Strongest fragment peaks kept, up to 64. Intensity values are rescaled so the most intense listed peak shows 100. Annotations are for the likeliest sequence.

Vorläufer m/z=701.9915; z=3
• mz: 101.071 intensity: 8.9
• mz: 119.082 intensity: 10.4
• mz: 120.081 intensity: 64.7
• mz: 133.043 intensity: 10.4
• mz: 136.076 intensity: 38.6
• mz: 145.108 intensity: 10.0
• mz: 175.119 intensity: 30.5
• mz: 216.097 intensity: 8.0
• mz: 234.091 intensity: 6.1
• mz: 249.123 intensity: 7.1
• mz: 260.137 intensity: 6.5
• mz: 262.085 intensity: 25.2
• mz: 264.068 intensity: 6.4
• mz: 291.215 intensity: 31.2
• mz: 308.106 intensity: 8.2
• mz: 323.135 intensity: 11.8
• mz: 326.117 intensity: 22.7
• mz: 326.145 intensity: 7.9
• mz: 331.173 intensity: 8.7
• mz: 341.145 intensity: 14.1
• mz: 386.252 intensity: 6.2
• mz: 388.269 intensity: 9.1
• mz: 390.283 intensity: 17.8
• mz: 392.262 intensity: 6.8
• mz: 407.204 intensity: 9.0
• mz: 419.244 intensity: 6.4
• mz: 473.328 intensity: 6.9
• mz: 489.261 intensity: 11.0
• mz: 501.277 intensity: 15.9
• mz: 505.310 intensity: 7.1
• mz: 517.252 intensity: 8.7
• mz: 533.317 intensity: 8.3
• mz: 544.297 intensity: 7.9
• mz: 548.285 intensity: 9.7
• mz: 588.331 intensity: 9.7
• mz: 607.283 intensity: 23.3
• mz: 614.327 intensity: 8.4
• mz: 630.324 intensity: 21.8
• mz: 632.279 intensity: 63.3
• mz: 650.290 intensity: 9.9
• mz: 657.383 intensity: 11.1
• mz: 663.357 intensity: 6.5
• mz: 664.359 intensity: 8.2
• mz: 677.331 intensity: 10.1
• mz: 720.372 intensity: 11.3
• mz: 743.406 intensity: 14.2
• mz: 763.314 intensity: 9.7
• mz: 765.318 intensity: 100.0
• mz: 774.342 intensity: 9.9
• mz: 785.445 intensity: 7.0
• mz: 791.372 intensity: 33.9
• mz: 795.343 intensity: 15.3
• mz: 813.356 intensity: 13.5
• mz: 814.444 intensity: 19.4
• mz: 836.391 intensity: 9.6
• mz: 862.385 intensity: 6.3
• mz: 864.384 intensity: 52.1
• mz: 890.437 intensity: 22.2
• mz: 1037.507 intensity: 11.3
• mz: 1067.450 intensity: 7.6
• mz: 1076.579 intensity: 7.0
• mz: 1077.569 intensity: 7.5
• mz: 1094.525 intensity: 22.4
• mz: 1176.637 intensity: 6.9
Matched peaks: 175.12 is y(1) +R, 419.24 is y(3) +MI, 548.29 is y(4) +E, 677.33 is y(5) +E, 791.37 is y(6) +N, 890.44 is y(7) +V, 1037.51 is y(8) +F, 1094.53 is y(9) +G, 260.14 is b(1) +(itraq4)-D, 331.17 is b(2) +A, 517.25 is b(3) +W, 632.28 is b(4) +D, 795.34 is b(5) +Y, 1067.45 is b(8) +SQG, 774.34 is y(6)-NH3, 489.26 is a(3), 101.07 is imm. Q, 120.08 is imm. F, 136.08 is imm. Y, 145.11 is whole tag
Candidate: (itraq4)-DAWDYSQGFVNEEMIR [near certain, 99%]
Modified residues: an iTRAQ 4-plex tag on the N-terminus
Formula: C90[13C]3H134N23[15N]O30S
Theoretical neutral mass: 2102.9489 Da
Error: +1.8 ppm
Matched intensity: 39%
Bonds covered: 13 of 15
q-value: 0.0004
Protein: NADH-cytochrome b5 reductase 3 (Cyb5r3, Q9DCN2)
Protein positions: 244-259
Protein's organism: Mus musculus
Precursor neutral mass: 2102.953 Da

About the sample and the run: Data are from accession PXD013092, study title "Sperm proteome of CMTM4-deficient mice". Sample species: Mus musculus. Sample details: material: sperm; itraq mix: Cmtm4 knockout and wild type. Protein cleavage by trypsin. Mass spectrometer: Q Exactive.